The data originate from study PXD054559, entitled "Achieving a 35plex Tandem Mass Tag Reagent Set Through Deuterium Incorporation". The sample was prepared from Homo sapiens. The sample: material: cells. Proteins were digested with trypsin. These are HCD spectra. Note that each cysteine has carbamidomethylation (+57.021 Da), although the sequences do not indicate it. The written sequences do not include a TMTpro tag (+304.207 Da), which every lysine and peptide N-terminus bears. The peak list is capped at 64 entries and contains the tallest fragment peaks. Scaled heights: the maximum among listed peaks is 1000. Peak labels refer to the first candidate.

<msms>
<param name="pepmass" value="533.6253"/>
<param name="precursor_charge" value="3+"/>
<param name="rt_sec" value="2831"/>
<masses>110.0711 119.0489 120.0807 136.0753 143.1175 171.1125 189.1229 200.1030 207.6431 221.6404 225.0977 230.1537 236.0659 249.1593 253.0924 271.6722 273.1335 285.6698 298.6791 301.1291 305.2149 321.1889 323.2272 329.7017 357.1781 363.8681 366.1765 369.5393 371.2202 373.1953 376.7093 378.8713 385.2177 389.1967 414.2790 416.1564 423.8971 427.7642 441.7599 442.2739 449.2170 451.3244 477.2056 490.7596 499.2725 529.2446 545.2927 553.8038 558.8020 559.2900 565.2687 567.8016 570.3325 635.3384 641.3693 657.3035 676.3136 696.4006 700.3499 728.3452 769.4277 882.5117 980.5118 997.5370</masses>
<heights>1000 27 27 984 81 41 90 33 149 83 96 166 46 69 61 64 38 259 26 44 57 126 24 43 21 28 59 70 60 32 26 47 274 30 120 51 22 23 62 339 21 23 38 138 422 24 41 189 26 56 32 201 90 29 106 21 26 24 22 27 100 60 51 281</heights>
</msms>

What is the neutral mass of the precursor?
1597.854 Da, found by subtracting 1.00728 from the m/z and multiplying the difference by 3.

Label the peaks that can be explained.
189.1229 -> y2, 442.2739 -> b1, 221.6404 -> b1^2+, 570.3325 -> b2, 285.6698 -> b2^2+, 641.3693 -> b3, 321.1889 -> b3^2+, 769.4277 -> b4, 385.2177 -> b4^2+, 882.5117 -> b5, 441.7599 -> b5^2+, 997.5370 -> b6, 499.2725 -> b6^2+, 567.8016 -> b7^2+, 171.1125 -> y2-18, 980.5118 -> b6-17, 490.7596 -> b6-17^2+, 558.8020 -> b7-18^2+, 559.2900 -> b7-17^2+, 414.2790 -> a1, 200.1030 -> QA internal, 225.0977 -> DH-28 internal, 253.0924 -> DH internal, 273.1335 -> HY-28 internal, 301.1291 -> HY internal, 357.1781 -> QID internal, 366.1765 -> IDH internal, 416.1564 -> DHY internal, 529.2446 -> IDHY internal, 110.0711 -> imm H, 136.0753 -> imm Y, 305.2149 -> cleaved tag

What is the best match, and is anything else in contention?
HQAQIDHYLGL
Confidence: 0.99

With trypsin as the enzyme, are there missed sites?
Zero missed sites.